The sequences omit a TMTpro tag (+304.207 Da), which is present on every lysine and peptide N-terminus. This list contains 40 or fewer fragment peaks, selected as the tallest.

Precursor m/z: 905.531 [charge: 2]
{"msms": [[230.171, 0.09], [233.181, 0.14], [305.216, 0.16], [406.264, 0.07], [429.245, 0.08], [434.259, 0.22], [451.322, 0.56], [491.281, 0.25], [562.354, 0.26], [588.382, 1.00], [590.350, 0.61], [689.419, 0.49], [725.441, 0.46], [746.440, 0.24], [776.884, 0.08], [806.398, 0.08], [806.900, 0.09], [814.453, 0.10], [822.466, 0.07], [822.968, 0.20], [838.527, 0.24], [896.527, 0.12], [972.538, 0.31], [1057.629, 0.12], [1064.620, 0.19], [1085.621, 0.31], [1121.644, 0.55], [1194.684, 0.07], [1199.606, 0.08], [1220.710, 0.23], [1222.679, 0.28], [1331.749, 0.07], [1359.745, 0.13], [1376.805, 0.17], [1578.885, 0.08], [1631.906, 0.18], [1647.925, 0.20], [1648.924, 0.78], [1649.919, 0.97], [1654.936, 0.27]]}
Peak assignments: 451.32 [y1] | 588.38 [y2] | 725.44 [y3] | 838.53 [y4] | 1064.62 [y6] | 1121.64 [y7] | 1220.71 [y8] | 1376.81 [y10] | 434.26 [b1] | 491.28 [b2] | 590.35 [b3] | 689.42 [b4] | 746.44 [b5] | 972.54 [b7] | 1085.62 [b8] | 1222.68 [b9] | 1359.75 [b10] | 406.26 [a1] | 562.35 [a3] | 1057.63 [a8] | 1194.68 [a9] | 1331.75 [a10] | 896.53 [prec-H2O²⁺] | 305.22 [tag ion]
Interpretation: EGVVGPELHHK 99%
Mods: only the fixed ones | Chemical formula: C69[13C]14H134N18[15N]4O22 | Explained intensity: 67% | Bonds covered: 9 of 10 | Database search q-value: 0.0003 | Observed mass: 1809.047 Da | Order not fixed by the main ion series: P6-E7

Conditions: Organism: Mus musculus. Conditions of this sample: run type: fraction series; material: hippocampus; fraction: 40. The digesting enzyme was trypsin. How were the spectra acquired? On Orbitrap Exploris 480, using HCD.